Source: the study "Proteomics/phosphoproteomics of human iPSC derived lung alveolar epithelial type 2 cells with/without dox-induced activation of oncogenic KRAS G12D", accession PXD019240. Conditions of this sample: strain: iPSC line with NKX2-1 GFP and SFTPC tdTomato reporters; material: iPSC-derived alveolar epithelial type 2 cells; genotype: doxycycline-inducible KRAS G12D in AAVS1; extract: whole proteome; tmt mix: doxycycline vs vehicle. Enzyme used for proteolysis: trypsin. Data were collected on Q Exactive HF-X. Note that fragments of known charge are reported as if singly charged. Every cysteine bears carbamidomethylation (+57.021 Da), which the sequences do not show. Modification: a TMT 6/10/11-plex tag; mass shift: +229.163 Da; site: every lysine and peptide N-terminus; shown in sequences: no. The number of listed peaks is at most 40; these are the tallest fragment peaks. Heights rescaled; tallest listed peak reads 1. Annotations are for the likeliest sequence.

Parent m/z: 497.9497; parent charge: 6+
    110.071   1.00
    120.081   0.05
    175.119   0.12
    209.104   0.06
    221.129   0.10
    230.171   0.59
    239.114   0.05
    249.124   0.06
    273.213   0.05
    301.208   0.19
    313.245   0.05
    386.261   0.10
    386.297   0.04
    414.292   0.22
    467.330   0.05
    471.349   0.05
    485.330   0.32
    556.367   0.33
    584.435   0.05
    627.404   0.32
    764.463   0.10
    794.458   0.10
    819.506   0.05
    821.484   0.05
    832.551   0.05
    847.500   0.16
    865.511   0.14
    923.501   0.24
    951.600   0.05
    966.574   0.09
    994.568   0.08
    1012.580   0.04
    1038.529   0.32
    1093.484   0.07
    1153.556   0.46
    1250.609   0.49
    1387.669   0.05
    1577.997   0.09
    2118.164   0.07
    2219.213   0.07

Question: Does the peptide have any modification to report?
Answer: None to report.

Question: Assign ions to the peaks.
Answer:
175.119: y(1) +R
794.458: y(4) +MMK
923.501: y(5) +E
1038.529: y(6) +D
1153.556: y(7) +D
1250.609: y(8) +P
1387.669: y(9) +H
2118.164: y(13)
2219.213: y(14) +T
301.208: b(1) +A
414.292: b(2) +I
485.330: b(3) +A
556.367: b(4) +A
627.404: b(5) +A
764.463: b(6) +H
865.511: b(7) +T
1012.580: b(8) +F
847.500: b(7)-H2O
994.568: b(8)-H2O
1577.997: b(11)-H2O
273.213: a(1)
386.297: a(2)
209.104: internal AH
221.129: internal TF-CO
239.114: internal HT
249.124: internal TF
471.349: internal LK
584.435: internal LLK
110.071: immonium H
120.081: immonium F
230.171: whole tag

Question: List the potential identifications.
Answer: AIAAAHTFLLKHPDDEMMKR (prob. 99%)

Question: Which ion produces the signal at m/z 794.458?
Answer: Ion: y(4). m/z: 794.458. Corresponds to the last 4 residues (MMKR), charge 1+.

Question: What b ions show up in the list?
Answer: b1, b2, b3, b4, b5, b6, b7 and b8.